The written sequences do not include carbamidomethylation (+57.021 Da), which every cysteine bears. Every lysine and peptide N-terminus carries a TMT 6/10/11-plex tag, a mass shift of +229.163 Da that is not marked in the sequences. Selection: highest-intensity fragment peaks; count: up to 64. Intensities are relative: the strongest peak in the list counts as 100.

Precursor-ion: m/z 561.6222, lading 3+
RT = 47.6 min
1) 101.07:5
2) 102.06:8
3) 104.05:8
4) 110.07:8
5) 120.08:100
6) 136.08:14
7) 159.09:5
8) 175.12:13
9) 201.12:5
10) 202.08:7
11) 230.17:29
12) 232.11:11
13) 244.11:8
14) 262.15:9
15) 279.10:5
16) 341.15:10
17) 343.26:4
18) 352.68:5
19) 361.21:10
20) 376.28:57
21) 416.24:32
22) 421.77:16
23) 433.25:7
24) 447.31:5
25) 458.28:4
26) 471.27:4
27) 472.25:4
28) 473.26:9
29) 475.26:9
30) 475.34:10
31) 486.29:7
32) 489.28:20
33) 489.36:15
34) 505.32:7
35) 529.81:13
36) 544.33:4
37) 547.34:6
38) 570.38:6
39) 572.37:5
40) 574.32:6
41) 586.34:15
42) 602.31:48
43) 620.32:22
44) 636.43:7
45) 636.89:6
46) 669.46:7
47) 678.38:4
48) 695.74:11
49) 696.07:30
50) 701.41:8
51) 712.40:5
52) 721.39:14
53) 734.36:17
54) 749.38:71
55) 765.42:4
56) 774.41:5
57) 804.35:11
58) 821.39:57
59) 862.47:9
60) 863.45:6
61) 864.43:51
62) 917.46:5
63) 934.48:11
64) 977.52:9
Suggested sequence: ADWFISNMQVSR
Estimated confidence: 99%
Modifications: only the fixed ones
Elemental formula: C72[13C]4H116N19[15N]O21S
Monoisotopic mass: 1681.8449 Da
Matched intensity: 53%
Backbone bonds with an ion: 9 of 11
Protein: Tapasin-related protein (Tapbpl, A6ILT2)
Order not shown by the fragments: A1-D2, Q9-V10
Identified fragments: 101.07 [imm. Q] | 104.05 [imm. M] | 120.08 [imm. F] | 159.09 [imm. W] | 175.12 [y1] | 201.12 [int. IS] | 202.08 [int. SN] | 230.17 [tag ion] | 262.15 [y2] | 416.24 [b2] | 471.27 [y4-H2O] | 472.25 [y4-NH3] | 489.28 [y4] | 574.32 [a3] | 602.31 [b3] | 620.32 [y5] | 721.39 [a4] | 734.36 [y6] | 749.38 [b4] | 821.39 [y7] | 862.47 [b5] | 934.48 [y8]

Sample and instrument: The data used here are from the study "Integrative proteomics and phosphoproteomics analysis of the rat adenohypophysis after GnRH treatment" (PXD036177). Source organism: Rattus norvegicus. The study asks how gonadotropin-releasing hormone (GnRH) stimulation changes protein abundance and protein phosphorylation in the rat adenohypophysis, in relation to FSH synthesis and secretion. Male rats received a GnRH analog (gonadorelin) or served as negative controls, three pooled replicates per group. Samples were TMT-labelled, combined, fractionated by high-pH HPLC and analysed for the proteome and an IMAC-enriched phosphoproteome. Sample details: material: adenohypophysis; multiplexed conditions: negative control and GnRH (gonadorelin) treated. Proteins were digested with trypsin. Acquisition: HCD on Q Exactive HF.